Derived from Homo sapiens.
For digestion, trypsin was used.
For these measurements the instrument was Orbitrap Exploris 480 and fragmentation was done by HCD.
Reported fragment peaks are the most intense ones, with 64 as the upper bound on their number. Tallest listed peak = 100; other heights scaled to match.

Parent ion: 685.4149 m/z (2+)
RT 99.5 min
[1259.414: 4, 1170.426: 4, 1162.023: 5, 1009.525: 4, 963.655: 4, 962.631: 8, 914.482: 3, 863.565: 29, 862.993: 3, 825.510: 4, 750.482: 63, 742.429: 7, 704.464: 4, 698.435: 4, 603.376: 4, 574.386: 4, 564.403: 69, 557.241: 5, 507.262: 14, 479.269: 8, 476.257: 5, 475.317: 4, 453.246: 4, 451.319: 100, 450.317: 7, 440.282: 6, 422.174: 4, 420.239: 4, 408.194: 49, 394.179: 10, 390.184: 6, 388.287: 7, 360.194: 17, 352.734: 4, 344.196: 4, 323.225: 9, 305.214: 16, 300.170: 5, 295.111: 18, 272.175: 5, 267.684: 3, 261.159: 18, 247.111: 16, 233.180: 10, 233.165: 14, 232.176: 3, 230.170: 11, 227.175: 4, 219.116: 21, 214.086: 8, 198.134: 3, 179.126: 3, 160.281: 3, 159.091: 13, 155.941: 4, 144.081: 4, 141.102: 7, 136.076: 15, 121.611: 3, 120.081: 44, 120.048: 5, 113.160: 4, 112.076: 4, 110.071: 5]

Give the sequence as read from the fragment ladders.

The precursor's neutral mass is 1368.815 Da, given m/z 685.4149 and charge 2+.

y ladder from the C-terminus, baseline water + proton = 19.018:
y1 451.319: +432.301 = K(+304.21)
y2 564.403: +113.084 = L/I
y3 750.482: +186.079 = W
y4 863.565: +113.083 = L/I
y5 962.631: +99.066 = V
Between the last y ion and the whole peptide (MH+): 407.19 = an unresolved gap

Starting from a proton (1.007), the b series reads from the N-terminus:
b2 261.159: +260.152 = a mass that would fit F + L/I
b3 408.194: +147.035 = M(+15.99)
b4 507.262: +99.068 = V

Sequence with mass gaps: [gap 260.152]M(ox)VLWLK(tmtpro). Read L as L or I.

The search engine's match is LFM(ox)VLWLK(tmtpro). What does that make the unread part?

LF accounts for the 260.152 gap (calc. 260.152).
The peptide's calculated mass is 1368.816 Da.

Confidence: almost certain, 99%
Labelled peaks: 451.319 = y1, 564.403 = y2, 750.482 = y3, 408.194 = b3, 120.081 = imm. F, 863.565 = y4, 219.116 = M(ox)V-CO internal, 261.159 = b2, 295.111 = FM(ox) internal, 360.194 = M(ox)VL internal, 247.111 = M(ox)V internal, 305.214 = tag ion, 507.262 = b4, 233.165 = a2, 159.091 = imm. W, 394.179 = FM(ox)V internal, 479.269 = a4, 962.631 = y5, 742.429 = b6-CH4SO, 390.184 = b3-H2O, 300.170 = LW internal, 272.175 = LW-CO internal, 344.196 = b3-CH4SO